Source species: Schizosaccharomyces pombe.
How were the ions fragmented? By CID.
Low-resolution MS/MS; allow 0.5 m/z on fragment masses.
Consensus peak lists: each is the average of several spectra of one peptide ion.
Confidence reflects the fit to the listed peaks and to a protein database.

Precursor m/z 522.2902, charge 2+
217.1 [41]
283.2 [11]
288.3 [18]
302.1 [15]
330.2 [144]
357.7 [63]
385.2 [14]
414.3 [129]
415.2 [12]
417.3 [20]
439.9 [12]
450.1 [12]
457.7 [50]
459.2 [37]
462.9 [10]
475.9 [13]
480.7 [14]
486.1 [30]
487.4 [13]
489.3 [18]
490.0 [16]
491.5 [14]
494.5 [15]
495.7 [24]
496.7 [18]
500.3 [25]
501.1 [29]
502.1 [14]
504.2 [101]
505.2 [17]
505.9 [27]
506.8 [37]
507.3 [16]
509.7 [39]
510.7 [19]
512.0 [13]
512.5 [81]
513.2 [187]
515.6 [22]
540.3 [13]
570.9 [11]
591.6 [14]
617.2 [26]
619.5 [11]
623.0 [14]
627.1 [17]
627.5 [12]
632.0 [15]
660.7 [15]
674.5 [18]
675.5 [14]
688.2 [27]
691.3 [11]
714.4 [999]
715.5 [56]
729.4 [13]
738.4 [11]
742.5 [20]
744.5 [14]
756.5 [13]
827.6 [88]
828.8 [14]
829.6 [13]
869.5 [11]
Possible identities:
1. TDIPLSELR - 0.99
Mods: none; Organism: Schizosaccharomyces pombe
What each peak is:
217.1 [41] [b2]
283.2 [11] [none]
288.3 [18] [none]
302.1 [15] [none]
330.2 [144] [b3]
357.7 [63] [y6(2+)]
385.2 [14] [none]
414.3 [129] [y7(2+)]
415.2 [12] [none]
417.3 [20] [none]
439.9 [12] [none]
450.1 [12] [none]
457.7 [50] [none]
459.2 [37] [none]
462.9 [10] [none]
475.9 [13] [none]
480.7 [14] [none]
486.1 [30] [none]
487.4 [13] [none]
489.3 [18] [none]
490.0 [16] [none]
491.5 [14] [none]
494.5 [15] [none]
495.7 [24] [none]
496.7 [18] [none]
500.3 [25] [none]
501.1 [29] [none]
502.1 [14] [none]
504.2 [101] [y4]
505.2 [17] [y4 iso1]
505.9 [27] [none]
506.8 [37] [none]
507.3 [16] [none]
509.7 [39] [none]
510.7 [19] [none]
512.0 [13] [none]
512.5 [81] [none]
513.2 [187] [precursor-H2O(2+)]
515.6 [22] [none]
540.3 [13] [none]
570.9 [11] [none]
591.6 [14] [none]
617.2 [26] [none]
619.5 [11] [none]
623.0 [14] [none]
627.1 [17] [none]
627.5 [12] [none]
632.0 [15] [none]
660.7 [15] [none]
674.5 [18] [none]
675.5 [14] [none]
688.2 [27] [none]
691.3 [11] [none]
714.4 [999] [y6]
715.5 [56] [y6 iso1]
729.4 [13] [none]
738.4 [11] [none]
742.5 [20] [none]
744.5 [14] [none]
756.5 [13] [none]
827.6 [88] [y7]
828.8 [14] [none]
829.6 [13] [none]
869.5 [11] [none]